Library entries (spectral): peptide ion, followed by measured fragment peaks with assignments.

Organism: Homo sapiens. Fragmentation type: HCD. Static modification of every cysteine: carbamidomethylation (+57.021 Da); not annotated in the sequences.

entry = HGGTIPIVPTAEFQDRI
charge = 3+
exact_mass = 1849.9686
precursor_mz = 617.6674
      mass  Intensity        Ion
    101.07          7      Imm-Q
    102.06          8      Imm-E
    110.07         29      Imm-H
    120.08         42      Imm-F
    129.10         22
    130.09         14
    136.08         12
    143.12          3
    145.10          6 internal-TA-CO
    147.11         27
    155.08          6 internal-TA-H2O
    157.13          6
    167.08          3
    171.11         31 internal-PT-CO
    173.09          7 internal-TA
    173.13         73
    175.12          3
    181.10         19 internal-PT-H2O
    183.08          3
    183.15         13 internal-IP-CO
    185.09          8
    185.17          7
    186.12          3
    187.14         10 internal-TI-CO
    195.09         11         b2
    197.13          3 internal-VP
    199.11         26 internal-PT
    199.18          5
    201.12         29
    211.14         16 internal-IP
    215.14         10 internal-TI
    229.12          3
    235.12          3
    244.17          7
    245.13          3
    246.18          5
    252.11          4         b3
    252.13         13 internal-PTA-H2O
    266.15          9       y4++
    270.15          7 internal-PTA
    276.13          3 internal-FQ
    282.15         47       b6++
    284.16          5
    288.20         25         y2
    302.14          3 internal-TAE
    310.21          6 internal-PIV
    335.15         16     b4-H2O
    338.69          3       b7++
    349.17          5
    353.16         17         b4
    371.19          3
    388.23          5       b8++
    399.19         10 internal-PTAE
    403.23          7         y3
    413.20         10
    421.22          3
    422.22          8
    438.25         13         a5
    448.23         32     b5-H2O
    466.24        100         b5
    473.23          3
    475.24          8
    496.24         12
    514.25          8
    530.26          3   y9-NH3++
    531.29         13         y4
    534.30          3
    538.77         49       y9++
    545.28          3
    563.29          8         b6
    568.35          5
    571.36          6
    588.31          3      y10++
    589.33          6
    644.35          6
    648.39         18         a7
    658.37         14     b7-H2O
    662.36          7
    676.38         75         b7
    678.36         38         y5
    712.36          7
    747.45         10         a8
    757.44         12     b8-H2O
    757.92          3
    775.45         39         b8
    807.40         24         y6
    814.45          6
    818.88          3
    878.44         49         y7
    945.44          3
    953.41          3
    963.46          9
    979.49         33         y8
    989.47         13
   1010.43         34
   1058.52         14     y9-H2O
   1076.54         87         y9
   1079.53          6
   1123.51          3
   1175.59          6
Confidence: 0.99

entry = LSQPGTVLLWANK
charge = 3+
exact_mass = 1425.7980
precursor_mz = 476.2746
      mass  Intensity        Ion
    129.10         37     y1-H2O
    130.07         10
    130.09          8     y1-NH3
    132.08          4
    136.08          3
    141.07          2
    141.10          7
    147.11         19         y1
    155.08          4 internal-PG
    155.12          4
    159.09         39      Imm-W
    170.06          8
    173.13         10         a2
    181.06          2
    182.08          4
    183.11          9     b2-H2O
    185.17         11 internal-VL-CO
    187.09          8
    199.18         22 internal-LL-CO
    201.12          8         b2
    208.11          7
    209.09         14
    210.12          3
    212.14          3
    213.16          4 internal-VL
    221.08          2
    226.12         26 internal-QP
    227.18          7 internal-LL
    230.13          4 internal-WA-CO
    238.12         34 internal-PGT-H2O
    239.10          2
    241.10          3
    243.15          8     y2-H2O
    244.13         19     y2-NH3
    251.13         10   y4-NH3++
    256.13         14 internal-PGT
    258.12          9 internal-WA
    261.16         56         y2
    269.66          3
    272.18          9 internal-LW-CO
    273.15          3
    283.18          2
    283.65          2
    296.20          2
    297.16         11
    300.17         20 internal-LW
    309.19         11
    311.17         10     b3-H2O
    315.16          4     y3-NH3
    319.19         12
    327.20          8
    329.18          4         b3
    332.19         59         y3
    337.19         15
    349.15          8
    355.20         10 internal-PGTV
    367.16          2
    367.24          2
    371.21          4 internal-LWA
    372.17          8 internal-WAN
    373.15          3
    413.25          2 internal-LLW
    420.23          4
    422.28          2
    435.20         14
    440.29          3
    448.22          9
    450.27          9
    453.21          3
    462.63          2
    465.25          2     b5-H2O
    467.24          3
    468.28         12 internal-PGTVL
    483.24          3
    484.30          3 internal-LLWA
    486.24          2
    501.25         10     y4-NH3
    518.27        100         y4
    521.27          2
    534.27         15
    535.27          4
    548.28          4
    549.27          3
    552.28          7
    554.34          2
    563.36          7
    566.29         16     b6-H2O
    584.31          7         b6
    585.31          9
    631.36         68         y5
    647.35          8
    649.59          3
    665.36         24     b7-H2O
    683.37         16         b7
    698.40          3
    744.44         23         y6
    778.44          3     b8-H2O
    843.50          3         y7
   1133.05          2
   1244.20          2
Confidence: 0.99

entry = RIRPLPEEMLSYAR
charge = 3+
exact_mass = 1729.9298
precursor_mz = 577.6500
      mass  Intensity        Ion
    110.07          7
    115.09          6
    120.08         24
    129.10         37
    130.09          8
    136.08         39      Imm-Y
    143.12          6
    144.45          8
    144.54          7
    147.11          9
    157.11          6     y1-H2O
    158.09         16     y1-NH3
    175.11          6
    175.12         79         y1
    183.15          9 internal-PL-CO
    185.17          7
    197.13         20
    199.18          6
    201.12         11 internal-LS
    211.14          9 internal-PL
    213.65          6       b3++
    213.99         11
    226.12          6
    227.10          9 internal-PE
    229.13         10     y2-NH3
    233.17          6
    242.00          7
    253.66         11   b4-NH3++
    255.02         10
    256.00          7
    273.03          9
    274.01         16
    284.01         38
    296.21          6
    297.03         22
    299.06          9
    304.72         20
    318.72         21       b5++
    355.07         41
    356.07          9
    367.25          9       b6++
    409.22          7         y3
    409.27         28     b3-NH3
    417.77         10
    431.77         23       b7++
    454.98         46
    455.97          7
    459.25          6
    465.96          8
    478.98         28
    482.29          6
    496.25         33         y4
    496.29         19       b8++
    496.99         20
    515.94          7
    538.30          6
    548.26          9       y9++
    549.26          9
    553.31          6
    557.97          8
    561.81         29       b9++
    563.31          6
    563.64         10
    564.31         17
    565.97          7
    571.65         19 parent-H2O+++
    571.98        100 parent-NH3+++
    574.33          6
    591.41         11
    604.35          7
    609.34         48         y5
    618.35         11      b10++
    619.41         44     b5-NH3
    620.41         18
    652.86          7  b11-H2O++
    653.36          8  b11-NH3++
    653.85          8
    661.87         48      b11++
    729.40         34
    734.39          7  b12-H2O++
    734.90          8 b12-H2O++ isotope
    740.38         48         y6
    743.40         48      b12++
    752.87          6
    764.92          8
    778.92         26      b13++
    779.42         34 b13++ isotope
    787.92         30      y13++
    792.91          6
    836.45         69
    843.48         17
    869.42         36         y7
    956.56          8
    974.54         19     b8-NH3
    998.47         11         y8
   1050.69          7
   1069.53          6
   1095.52         26         y9
   1305.65          9        y11
   1723.38          6
Confidence: 0.99

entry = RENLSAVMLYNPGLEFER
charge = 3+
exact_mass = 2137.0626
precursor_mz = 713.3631
      mass  Intensity        Ion
    110.07          2
    116.07          2
    119.05          2
    120.08         24      Imm-F
    127.09          2 internal-PG-CO
    129.10          6
    130.09          2
    136.08         56      Imm-Y
    143.12          2 internal-AV-CO
    155.08          8 internal-PG
    158.09          3     y1-NH3
    171.11          2 internal-AV
    175.12         25         y1
    183.11          2 internal-LS-H2O
    186.09          3
    197.13          2
    201.12          6 internal-LS
    212.10          2 internal-NP
    217.14          8
    226.08          2
    229.12          6
    233.09          3
    235.07          6
    249.13          5 internal-EF-CO
    249.16         10 internal-LY-CO
    252.10          2
    258.15          2 internal-SAV
    268.17          3 internal-PGL
    269.13          2     b2-NH3
    277.12          5 internal-EF
    277.16          2 internal-LY
    278.11          9 internal-YN
    278.15          2
    286.15          2         b2
    291.65          5   b5-H2O++
    300.16          2 internal-GLE
    304.16          3         y2
    327.17          8   b6-H2O++
    331.11          2
    385.71         11       b7++
    391.20          2
    397.21          6 internal-PGLE
    400.20          2         b3
    424.22         22       y7++
    434.21          3     y3-NH3
    451.23         23         y3
    464.21          8
    562.26          9     y4-H2O
    580.27         14         y4
    582.30          7     b5-H2O
    600.31          2         b5
    620.35          2
    632.34          3
    643.36          6         a6
    644.35          2
    649.85          5
    650.35          5
    653.34          2     b6-H2O
    671.35         49         b6
    673.34          2
    693.36         18         y5
    705.37          3
    708.03          2
    742.43         17         a7
    749.41          3
    750.38         30         y6
    752.41          2     b7-H2O
    760.35          2
    769.40          2
    770.42         81         b7
    787.40          2
    820.43          6
    821.42          2
    829.43          6     y7-H2O
    830.42          6
    846.44          2
    847.43        100         y7
    873.47         19
    901.46         81         b8
    916.46          9
    921.49          7
    944.46          7     y8-NH3
    961.48         27         y8
    963.48          2
    972.45         11
    986.55         15         a9
    990.48          2
   1014.54         31         b9
   1097.56          2
   1107.53          2     y9-NH3
   1113.57          2
   1124.54         15         y9
   1135.49          2
   1149.62          2
   1177.60          5        b10
   1178.63          3
   1194.63          7
   1237.62          3        y10
   1291.64          7
   1292.66          5
Confidence: 0.99

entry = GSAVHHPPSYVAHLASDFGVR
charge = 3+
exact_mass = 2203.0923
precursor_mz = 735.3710
      mass  Intensity        Ion
    158.09          5     y1-NH3
    159.08         10 internal-SA
    167.09         70
    175.12         33         y1
    181.11          7 internal-AH-CO
    185.09          5 internal-PS
    185.17         18
    187.11          4
    209.10         13 internal-AH
    213.16          6
    223.16          8 internal-HL-CO
    227.07         12
    228.13          4
    235.12          8 internal-HP
    245.08          7
    248.16          6
    251.15         12 internal-HL
    282.15          4 internal-PPS
    288.12          8
    292.14          6
    304.15          7
    315.12          6
    316.11         38
    322.19          7 internal-AHL
    332.15         17
    348.15          5 internal-PSY
    349.21          7
    367.21         11
    387.15         18
    391.09          6
    395.20         28 internal-SAVH
    407.21          5
    417.21          6
    424.23         11         a5
    426.71          5   b9-H2O++
    435.71         11       b9++
    445.21         10 internal-PPSY
    452.23         29         b5
    461.25          5     y4-NH3
    478.28         79         y4
    501.26         20       y9++
    503.25         19
    504.27          7
    508.24         11  b10-H2O++
    516.28          9
    517.24         19      b10++
    519.25          8
    532.26          5
    536.78          6      y10++
    544.27         14 internal-PPSYV
    552.78         10
    561.29         45         a6
    566.78         17      b11++
    589.28         59         b6
    593.30          7         y5
    602.30         14      b12++
    615.32         14 internal-PPSYVA
    652.26          7
    653.25          5
    656.83         11
    670.83         13      b13++
    680.34         24         y6
    683.39          6
    686.34          5         b7
    724.38          5
    727.37          4      b14++
    751.37        100         y7
    759.89         19      y14++
    765.35          5
    766.35          6
    788.40          7
    799.42          5  y15-H2O++
    808.42         77      y15++
    836.93         16
    864.46         79         y8
    867.93          5  y16-H2O++
    868.45          8
    876.94          4      y16++
    896.45          7
    946.46          6
    981.46          8
    982.48         10
    983.48         18
   1001.52         38         y9
   1033.48         11        b10
   1072.55         32        y10
   1081.54          6
   1082.55         10
   1095.46          4
   1096.47          8
   1132.55         10        b11
   1138.55          8
   1153.59          6
   1171.62          8        y11
   1175.60          5        a12
   1203.59         39        b12
   1256.50         12
   1421.71          6        y13
   1518.77          8        y14
   1615.83         10        y15
Confidence: 0.99